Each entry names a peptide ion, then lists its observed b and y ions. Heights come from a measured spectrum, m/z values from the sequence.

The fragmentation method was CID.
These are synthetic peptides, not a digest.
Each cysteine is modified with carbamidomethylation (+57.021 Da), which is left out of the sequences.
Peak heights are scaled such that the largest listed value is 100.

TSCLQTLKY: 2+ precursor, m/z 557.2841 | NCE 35
182.081 31 y1
189.087 11 b2
310.176 62 y2
349.118 9 b3
423.260 16 y3
462.202 16 b4
463.244 53 y7 2+
466.747 24 b8 2+
506.760 11 y8 2+
524.308 42 y4
590.260 36 b5
652.366 33 y5
691.308 11 b6
765.451 33 y6
804.392 100 b7
925.481 58 y7
932.487 53 b8
1012.513 4 y8

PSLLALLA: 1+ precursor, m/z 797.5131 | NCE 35
298.176 6 b3
411.260 15 b4
482.297 20 b5
500.344 12 y5
595.381 92 b6
708.465 100 b7

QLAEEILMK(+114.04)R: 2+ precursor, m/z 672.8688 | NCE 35
242.150 10 b2
313.187 9 b3
417.257 59 y2
442.230 6 b4
452.258 2 y6 2+
516.779 9 y7 2+
548.297 100 y3
552.297 21 y8 2+
571.272 13 b5
585.813 3 b9 2+
608.840 10 y9 2+
661.381 88 y4
684.356 11 b6
774.465 47 y5
797.440 17 b7
903.508 38 y6
928.481 10 b8
1032.551 18 y7
1103.588 33 y8
1170.619 10 b9

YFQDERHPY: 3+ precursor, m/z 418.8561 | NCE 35
279.134 18 y2
286.651 2 y4 2+
311.139 9 b2
351.172 100 y5 2+
408.685 3 y6 2+
439.198 1 b3
472.715 45 y7 2+
488.717 21 b7 2+
537.244 3 b8 2+
546.249 60 y8 2+
554.225 23 b4

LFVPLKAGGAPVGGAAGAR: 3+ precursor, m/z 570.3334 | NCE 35
261.160 19 b2
303.178 3 y3
360.228 15 b3
374.215 2 y4
378.212 22 y9 2+
445.252 2 y5
477.792 4 b10 2+
502.273 5 y6
526.319 4 b11 2+
559.295 13 y7
604.364 5 b13 2+
658.363 2 y8
668.393 2 b15 2+
675.386 100 y16 2+
703.911 6 b16 2+
724.920 39 y17 2+
755.416 5 y9
798.454 1 y18 2+
954.577 11 b10

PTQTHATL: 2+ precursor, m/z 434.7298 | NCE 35
132.102 2 y1
199.108 9 b2
233.150 18 y2
283.140 6 b5 2+
304.187 5 y3
318.659 14 b6 2+
327.166 3 b3
369.182 100 b7 2+
386.203 8 y7 2+
428.214 5 b4
441.246 2 y4
542.293 5 y5
565.273 12 b5
636.310 20 b6
670.352 14 y6
737.358 8 b7
771.400 10 y7

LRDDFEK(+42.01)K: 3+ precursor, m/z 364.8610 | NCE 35
147.113 4 y1
193.113 2 b3 2+
223.634 5 y3 2+
250.627 24 b4 2+
270.192 5 b2
297.168 21 y4 2+
317.218 48 y2
324.161 39 b5 2+
354.682 1 y5 2+
385.219 5 b3
388.682 23 b6 2+
412.195 3 y6 2+
446.261 100 y3
473.735 3 b7 2+
490.246 15 y7 2+
500.246 38 b4
593.329 9 y4
647.315 11 b5

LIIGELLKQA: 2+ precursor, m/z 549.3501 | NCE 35
218.114 16 y2
227.175 12 b2
340.259 3 b3
346.208 15 y3
436.266 13 y8 2+
440.797 7 b8 2+
459.293 13 y4
504.826 100 b9 2+
526.324 66 b5
752.492 63 b7
758.441 12 y7
871.525 39 y8
880.587 79 b8
1008.645 4 b9

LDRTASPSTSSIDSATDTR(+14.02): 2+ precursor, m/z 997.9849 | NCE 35
290.182 20 y2
557.304 2 b5
608.812 1 b12 2+
644.336 4 b6
664.326 42 y6
676.320 1 y13 2+
719.836 1 y14 2+
779.353 4 y7
795.884 1 b16 2+
828.421 1 b8
853.397 2 b17 2+
883.929 51 y17 2+
892.437 3 y8
929.469 2 b9
941.443 2 y18 2+
979.469 17 y9
1066.501 2 y10
1103.533 8 b11
1216.617 4 b12
1331.644 72 b13
1351.634 16 y13
1418.676 1 b14
1438.666 3 y14
1489.713 2 b15
1509.703 2 y15
1590.761 3 b16
1610.750 4 y16
1705.787 100 b17
1806.835 3 b18

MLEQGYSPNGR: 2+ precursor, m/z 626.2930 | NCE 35
232.140 2 y2
245.132 15 b2
346.183 2 y3
347.169 2 y6 2+
374.174 22 b3
439.709 3 y8 2+
443.236 73 y4
502.233 22 b4
504.231 24 y9 2+
530.268 100 y5
559.254 12 b5
560.773 8 y10 2+
693.331 28 y6
722.318 34 b6
750.353 72 y7
809.350 22 b7
878.411 48 y8
1007.454 27 y9
1020.445 3 b9
1077.467 2 b10
1120.538 2 y10

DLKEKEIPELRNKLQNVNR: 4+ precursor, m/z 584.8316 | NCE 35
229.118 2 b2
289.162 2 y2
357.213 4 b3
372.200 4 b6 2+
388.230 4 y3
418.918 100 y10 3+
428.742 4 b7 2+
477.269 4 b8 2+
486.256 8 b4
489.272 4 b12 3+
493.281 4 y8 2+
494.283 54 y12 3+
502.273 15 y4
531.970 65 b13 3+
541.790 10 b9 2+
569.665 19 b14 3+
571.331 10 y9 2+
574.992 10 y14 3+
598.332 4 b10 2+
612.351 12 b15 3+
614.351 6 b5
617.690 40 y15 3+
627.873 10 y10 2+
630.332 12 y5
650.365 10 b16 3+
660.704 17 y16 3+
676.383 6 b11 2+
683.388 8 b17 3+
692.394 8 y11 2+
703.403 31 y17 3+
721.402 6 b18 3+
733.404 6 b12 2+
740.921 90 y12 2+
743.393 12 b6
797.463 17 y13 2+
853.994 4 b14 2+
856.477 6 b7
861.984 15 y14 2+
1082.573 8 b9